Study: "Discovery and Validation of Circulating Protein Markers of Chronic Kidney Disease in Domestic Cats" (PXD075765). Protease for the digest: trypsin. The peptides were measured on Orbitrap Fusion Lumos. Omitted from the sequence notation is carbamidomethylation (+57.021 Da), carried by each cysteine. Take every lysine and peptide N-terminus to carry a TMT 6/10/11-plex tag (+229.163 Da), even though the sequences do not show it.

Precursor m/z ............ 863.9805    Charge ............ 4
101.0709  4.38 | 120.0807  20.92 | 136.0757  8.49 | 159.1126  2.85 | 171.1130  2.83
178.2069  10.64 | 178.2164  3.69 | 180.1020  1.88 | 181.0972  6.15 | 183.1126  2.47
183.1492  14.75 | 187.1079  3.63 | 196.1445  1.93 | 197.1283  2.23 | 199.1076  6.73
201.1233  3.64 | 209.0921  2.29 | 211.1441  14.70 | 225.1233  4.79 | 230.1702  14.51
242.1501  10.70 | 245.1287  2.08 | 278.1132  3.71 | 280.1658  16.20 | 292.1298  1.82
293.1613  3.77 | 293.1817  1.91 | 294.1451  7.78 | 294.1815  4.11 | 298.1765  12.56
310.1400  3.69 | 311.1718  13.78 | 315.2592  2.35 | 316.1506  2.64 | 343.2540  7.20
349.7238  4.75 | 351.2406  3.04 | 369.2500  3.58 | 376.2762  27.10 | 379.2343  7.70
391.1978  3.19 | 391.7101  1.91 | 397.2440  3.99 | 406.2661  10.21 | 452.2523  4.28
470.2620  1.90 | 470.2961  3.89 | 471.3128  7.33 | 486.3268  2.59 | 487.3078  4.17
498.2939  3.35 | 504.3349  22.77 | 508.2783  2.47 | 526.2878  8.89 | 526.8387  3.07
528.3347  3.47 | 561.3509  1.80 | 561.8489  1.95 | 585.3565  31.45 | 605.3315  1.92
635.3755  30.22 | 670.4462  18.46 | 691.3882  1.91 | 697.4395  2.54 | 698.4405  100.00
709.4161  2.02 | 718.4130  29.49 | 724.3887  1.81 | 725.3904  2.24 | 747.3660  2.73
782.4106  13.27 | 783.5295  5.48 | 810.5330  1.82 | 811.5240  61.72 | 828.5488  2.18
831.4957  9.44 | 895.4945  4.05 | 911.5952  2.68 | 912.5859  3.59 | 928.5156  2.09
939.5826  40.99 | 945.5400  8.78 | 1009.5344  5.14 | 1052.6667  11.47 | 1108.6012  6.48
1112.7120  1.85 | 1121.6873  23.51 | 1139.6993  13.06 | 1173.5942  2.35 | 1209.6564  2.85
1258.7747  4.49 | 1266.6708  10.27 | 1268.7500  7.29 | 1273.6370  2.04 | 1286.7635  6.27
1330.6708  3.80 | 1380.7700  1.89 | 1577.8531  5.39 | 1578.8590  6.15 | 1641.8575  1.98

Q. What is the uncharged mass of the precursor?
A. From (m/z − 1.00728) × 4 we get 3451.893 Da.

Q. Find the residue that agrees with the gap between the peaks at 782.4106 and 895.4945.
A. Observed 113.0839, residue mass 113.0841, matched to leucine or isoleucine (L/I).

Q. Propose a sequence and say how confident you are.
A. LQGGLIQLSFPLSVEPTLGTYNIM[+15.9949]MQK, 0.98

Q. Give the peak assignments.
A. y1 (376.28), y2 (504.33), y3 (635.38), y4 (782.41), y4^2 (391.71), y5 (895.49), y6 (1009.53), y9 (1330.67), y12 (1641.86), b1 (343.25), b2 (471.31), b3 (528.33), b4 (585.36), b5 (698.44), b6 (811.52), b7 (939.58), b8 (1052.67), b9 (1139.70), b10 (1286.76), y2-H2O (486.33), y2-NH3 (487.31), y4-CH4SO (718.41), y5-CH4SO (831.50), y6-CH4SO (945.54), y7-CH4SO (1108.60), y8-CH4SO (1209.66), y9-CH4SO (1266.67), y12-CH4SO (1577.85), b9-H2O (1121.69), b10-H2O (1268.75), a1 (315.26), a5 (670.45), a6 (783.53), a10 (1258.77), int(SV-CO) (159.11), int(GL) (171.11), int(PT-H2O) (181.10), int(LS-H2O) (183.11), int(PL-CO) (183.15), int(SV) (187.11), int(PT) (199.11), int(LS) (201.12), int(PL) (211.14), int(IQ) (242.15), int(FP) (245.13), int(YN) (278.11), int(PLS-H2O) (280.17), int(PLS) (298.18), int(SVE) (316.15), int(YNI) (391.20), int(PLSV) (397.24), int(PTLGT) (470.26), int(PLSVE) (526.29), immonium Q (101.07), immonium F (120.08), immonium Y (136.08), whole tag (230.17), y12-CH4SO iso1 (1578.86)

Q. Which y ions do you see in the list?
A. y1, y2, y3, y4, y5, y6, y9 and y12.

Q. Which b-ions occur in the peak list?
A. b1, b2, b3, b4, b5, b6, b7, b8, b9 and b10.